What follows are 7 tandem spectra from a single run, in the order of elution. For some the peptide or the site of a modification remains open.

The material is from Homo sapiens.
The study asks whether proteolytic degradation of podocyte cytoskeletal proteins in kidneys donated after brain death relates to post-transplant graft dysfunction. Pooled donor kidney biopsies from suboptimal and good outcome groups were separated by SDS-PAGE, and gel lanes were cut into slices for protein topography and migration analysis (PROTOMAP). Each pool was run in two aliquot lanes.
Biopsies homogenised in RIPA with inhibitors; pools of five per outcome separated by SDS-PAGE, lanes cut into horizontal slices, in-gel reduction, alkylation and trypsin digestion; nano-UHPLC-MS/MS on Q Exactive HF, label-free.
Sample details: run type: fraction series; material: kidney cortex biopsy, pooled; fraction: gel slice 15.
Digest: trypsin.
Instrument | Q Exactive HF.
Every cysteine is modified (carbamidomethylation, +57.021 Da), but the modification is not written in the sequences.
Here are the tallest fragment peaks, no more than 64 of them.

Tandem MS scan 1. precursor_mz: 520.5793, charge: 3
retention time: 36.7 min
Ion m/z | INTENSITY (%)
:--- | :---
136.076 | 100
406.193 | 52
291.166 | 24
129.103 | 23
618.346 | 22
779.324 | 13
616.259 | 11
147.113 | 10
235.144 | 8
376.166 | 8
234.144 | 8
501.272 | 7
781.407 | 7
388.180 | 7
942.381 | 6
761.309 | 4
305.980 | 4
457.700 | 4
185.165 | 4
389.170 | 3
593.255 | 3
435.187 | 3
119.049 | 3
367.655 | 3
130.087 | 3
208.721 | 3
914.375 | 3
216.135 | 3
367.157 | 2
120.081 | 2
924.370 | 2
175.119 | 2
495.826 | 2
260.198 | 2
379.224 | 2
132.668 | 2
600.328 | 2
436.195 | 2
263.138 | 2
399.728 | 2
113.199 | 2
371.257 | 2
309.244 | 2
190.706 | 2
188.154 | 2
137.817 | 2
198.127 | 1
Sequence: ADKEGDYYVLN(deam)GSK
Certainty: confident
Source protein: Short/branched chain specific acyl-CoA dehydrogenase, mitochondrial (ACADSB, P45954) | Protein's organism: Homo sapiens
Identified fragments:
- 147.113: y1 +K
- 234.144: y2 +S
- 291.166: y3 +G
- 406.193: y4 +N(deam)
- 618.346: y6 +VL
- 781.407: y7 +Y
- 616.259: b6
- 779.324: b7 +Y
- 942.381: b8 +Y
- 129.103: y1-H2O
- 130.087: y1-NH3
- 216.135: y2-H2O
- 388.180: y4-H2O
- 389.170: y4-NH3
- 501.272: y5-H2O
- 600.328: y6-H2O
- 761.309: b7-H2O
- 924.370: b8-H2O
- 235.144: internal YV-CO
- 263.138: internal YV
- 136.076: Y immonium

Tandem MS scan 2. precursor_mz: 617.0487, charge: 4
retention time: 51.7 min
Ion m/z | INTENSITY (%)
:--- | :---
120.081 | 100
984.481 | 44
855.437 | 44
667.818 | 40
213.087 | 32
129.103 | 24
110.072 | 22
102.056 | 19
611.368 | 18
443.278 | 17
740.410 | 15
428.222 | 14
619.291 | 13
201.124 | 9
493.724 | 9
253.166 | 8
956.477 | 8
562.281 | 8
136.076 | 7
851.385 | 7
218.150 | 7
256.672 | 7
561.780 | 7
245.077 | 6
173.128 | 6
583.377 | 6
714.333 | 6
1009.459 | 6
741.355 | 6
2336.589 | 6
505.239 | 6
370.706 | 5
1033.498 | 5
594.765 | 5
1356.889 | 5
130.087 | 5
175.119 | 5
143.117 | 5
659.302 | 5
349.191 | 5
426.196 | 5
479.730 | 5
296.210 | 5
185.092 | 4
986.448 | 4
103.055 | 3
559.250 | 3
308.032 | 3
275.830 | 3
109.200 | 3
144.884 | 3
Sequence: (+26)-LRFPAEDEFPDLSAHNNHMAK
Certainty: fairly confident
Source protein: Creatine kinase B-type (CKB, P12277) | Protein's organism: Homo sapiens
Identified fragments:
- 218.150: y2 +AK
- 349.191: y3 +M
- 714.333: y6 +NNH
- 851.385: y7 +H
- 426.196: y7++
- 1009.459: y9 +SA
- 505.239: y9++
- 561.780: y10++ +L
- 619.291: y11++ +D
- 667.818: y12++ +P
- 741.355: y13++ +F
- 296.210: b2 +(+26)-LR
- 443.278: b3 +F
- 611.368: b5 +PA
- 740.410: b6 +E
- 370.706: b6++
- 855.437: b7 +D
- 428.222: b7++
- 984.481: b8 +E
- 129.103: y1-H2O
- 130.087: y1-NH3
- 201.124: y2-NH3
- 659.302: y12-NH3++
- 583.377: a5
- 185.092: internal PD-CO
- 213.087: internal PD
- 245.077: internal ED
- 102.056: E immonium
- 110.072: H immonium
- 120.081: F immonium
- 562.281: y10++ isotope

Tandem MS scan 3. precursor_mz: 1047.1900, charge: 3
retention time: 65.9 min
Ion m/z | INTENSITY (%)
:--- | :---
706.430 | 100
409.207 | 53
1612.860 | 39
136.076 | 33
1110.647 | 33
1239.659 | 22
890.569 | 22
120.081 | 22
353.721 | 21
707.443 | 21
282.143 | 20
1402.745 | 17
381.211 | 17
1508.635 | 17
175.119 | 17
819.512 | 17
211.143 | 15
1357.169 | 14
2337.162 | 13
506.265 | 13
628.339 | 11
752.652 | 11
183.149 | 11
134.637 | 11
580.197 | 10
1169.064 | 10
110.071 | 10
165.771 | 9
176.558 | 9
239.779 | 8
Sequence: IVFLEEASQQEKLAKEWCFKPCEIR via the M+1 peak
Certainty: doubtful
Identified fragments:
- 175.119: y1 +R
- 1402.745: b12
- 2337.162: b19
- 1169.064: b19++
- 120.081: F immonium

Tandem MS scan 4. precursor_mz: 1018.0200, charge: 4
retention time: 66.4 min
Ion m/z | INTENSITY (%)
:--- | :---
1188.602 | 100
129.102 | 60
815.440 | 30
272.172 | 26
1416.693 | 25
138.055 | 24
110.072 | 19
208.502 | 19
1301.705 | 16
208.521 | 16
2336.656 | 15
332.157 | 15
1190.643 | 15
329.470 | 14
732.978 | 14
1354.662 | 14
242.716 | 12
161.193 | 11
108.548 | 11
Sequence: LKAHLMSQPLAYHTPDCNKQGFIDLPEFPFGLEPR via the M+2 peak
Certainty: tentative
Close rivals: LKAHLMSQPLAYHTPDCN(deam)KQGFIDLPEFPFGLEPR via the M+1 peak (doubtful)
Identified fragments, taking the likeliest candidate:
- 272.172: y2 +PR
- 815.440: y7
- 1188.602: y10 +PEF
- 1301.705: y11 +L
- 110.072: H immonium

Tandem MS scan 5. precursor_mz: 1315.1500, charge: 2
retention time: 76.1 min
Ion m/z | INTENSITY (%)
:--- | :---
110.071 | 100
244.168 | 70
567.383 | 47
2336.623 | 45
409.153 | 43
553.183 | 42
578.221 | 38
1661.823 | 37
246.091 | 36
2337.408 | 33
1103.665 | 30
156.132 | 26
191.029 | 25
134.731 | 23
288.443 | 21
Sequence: MNYIGQFLPGYEAPAFM(ox)DPLLPK via the M+1 peak
Certainty: tentative
Identified fragments:
- 244.168: y2 +PK
- 567.383: y5 +PLL
- 1661.823: y15
- 246.091: b2 +MN
- 409.153: b3 +Y

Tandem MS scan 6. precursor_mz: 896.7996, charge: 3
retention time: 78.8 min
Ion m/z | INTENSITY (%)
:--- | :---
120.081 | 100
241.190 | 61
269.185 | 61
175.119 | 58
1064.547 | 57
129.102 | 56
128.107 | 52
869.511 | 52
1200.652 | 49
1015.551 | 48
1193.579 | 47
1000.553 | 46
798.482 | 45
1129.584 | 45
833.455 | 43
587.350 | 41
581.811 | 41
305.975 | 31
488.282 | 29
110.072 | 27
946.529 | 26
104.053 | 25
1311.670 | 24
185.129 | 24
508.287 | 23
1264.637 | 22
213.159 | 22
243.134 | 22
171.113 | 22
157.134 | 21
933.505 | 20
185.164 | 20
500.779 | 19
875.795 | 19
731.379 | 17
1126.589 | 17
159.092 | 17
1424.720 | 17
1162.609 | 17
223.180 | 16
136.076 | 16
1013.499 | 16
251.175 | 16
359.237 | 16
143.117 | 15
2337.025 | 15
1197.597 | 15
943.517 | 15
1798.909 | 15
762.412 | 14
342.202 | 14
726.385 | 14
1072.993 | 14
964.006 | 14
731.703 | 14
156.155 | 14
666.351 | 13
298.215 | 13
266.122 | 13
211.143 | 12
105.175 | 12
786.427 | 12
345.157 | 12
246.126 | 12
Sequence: (ac)-LLVEHQAISFMLAEMAM(ox)KVELAR
Certainty: leaning
Identified fragments:
- 175.119: y1 +R
- 359.237: y3 +LA
- 488.282: y4 +E
- 587.350: y5 +V
- 933.505: y8 +AM(ox)K
- 1064.547: y9 +M
- 1193.579: y10 +E
- 1264.637: y11 +A
- 964.006: y17++
- 269.185: b2 +(ac)-LL
- 762.412: b6
- 833.455: b7 +A
- 946.529: b8 +I
- 1311.670: b11 +SFM
- 798.482: y7-CH4SO
- 1000.553: y9-CH4SO
- 251.175: b2-H2O
- 1015.551: b9-H2O
- 508.287: b9-H2O++
- 1162.609: b10-H2O
- 581.811: b10-H2O++
- 128.107: a1
- 241.190: a2
- 157.134: internal AI-CO
- 185.129: internal AI
- 185.164: internal LV-CO
- 213.159: internal LV
- 243.134: internal EL
- 266.122: internal HQ
- 342.202: internal LVE
- 104.053: M immonium
- 110.072: H immonium
- 120.081: F immonium

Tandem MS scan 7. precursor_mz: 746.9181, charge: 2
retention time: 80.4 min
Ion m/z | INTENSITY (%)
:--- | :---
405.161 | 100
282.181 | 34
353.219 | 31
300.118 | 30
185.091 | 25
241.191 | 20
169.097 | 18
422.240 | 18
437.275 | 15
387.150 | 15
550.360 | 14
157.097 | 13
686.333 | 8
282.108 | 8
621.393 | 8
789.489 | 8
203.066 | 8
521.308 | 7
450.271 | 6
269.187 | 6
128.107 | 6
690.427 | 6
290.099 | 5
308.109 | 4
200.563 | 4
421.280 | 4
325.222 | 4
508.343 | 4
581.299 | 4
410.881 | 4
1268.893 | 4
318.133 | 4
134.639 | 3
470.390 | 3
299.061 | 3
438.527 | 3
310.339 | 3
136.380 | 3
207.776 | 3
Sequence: (ac)-LLPALASVPALPSDS
Certainty: fairly confident
Source protein: Aminoacylase-1 (ACY1, Q03154) | Protein's organism: Homo sapiens
Identified fragments:
- 308.109: y3 +SDS
- 405.161: y4 +P
- 686.333: y7 +PAL
- 269.187: b2 +(ac)-LL
- 437.275: b4 +PA
- 550.360: b5 +L
- 621.393: b6 +A
- 203.066: y2-H2O
- 290.099: y3-H2O
- 387.150: y4-H2O
- 690.427: b7-H2O
- 789.489: b8-H2O
- 128.107: a1
- 241.191: a2
- 157.097: internal PS-CO
- 169.097: internal PA
- 185.091: internal PS
- 282.108: internal PSD-H2O
- 282.181: internal LPA
- 300.118: internal PSD
- 353.219: internal PALA